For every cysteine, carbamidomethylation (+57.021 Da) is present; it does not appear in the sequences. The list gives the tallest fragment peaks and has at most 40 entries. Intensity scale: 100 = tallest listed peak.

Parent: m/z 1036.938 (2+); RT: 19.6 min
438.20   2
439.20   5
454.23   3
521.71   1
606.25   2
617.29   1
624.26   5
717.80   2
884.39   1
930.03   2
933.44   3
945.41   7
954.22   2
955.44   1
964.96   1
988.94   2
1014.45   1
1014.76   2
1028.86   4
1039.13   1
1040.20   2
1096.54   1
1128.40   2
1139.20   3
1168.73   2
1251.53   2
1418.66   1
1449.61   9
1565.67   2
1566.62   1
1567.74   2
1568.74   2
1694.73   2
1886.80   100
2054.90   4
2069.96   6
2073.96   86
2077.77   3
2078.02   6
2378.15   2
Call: DAPPQDPSCCSGALYYGSK [fairly confident]
PTMs: only the fixed ones; Formula: C87H129N23O32S2; Calculated mass: 2071.8615 Da; Share of listed intensity explained: 43%; Bonds covered: 5 of 18; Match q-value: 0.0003; Species: Homo sapiens; Residues the ladder does not order: D1-A2, P3-D6, P7-C10, S11-L14, Y16-K19
Ion assignments: [(454.23, "y4"), (617.29, "y5"), (1449.61, "y13"), (1886.80, "y17"), (624.26, "b6"), (1128.40, "b10"), (606.25, "b6-H2O"), (438.20, "int(PPQD)")]

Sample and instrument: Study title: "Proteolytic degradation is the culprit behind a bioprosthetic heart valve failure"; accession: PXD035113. Sample: Homo sapiens. Proteolysis: trypsin. Acquisition instrument: maXis.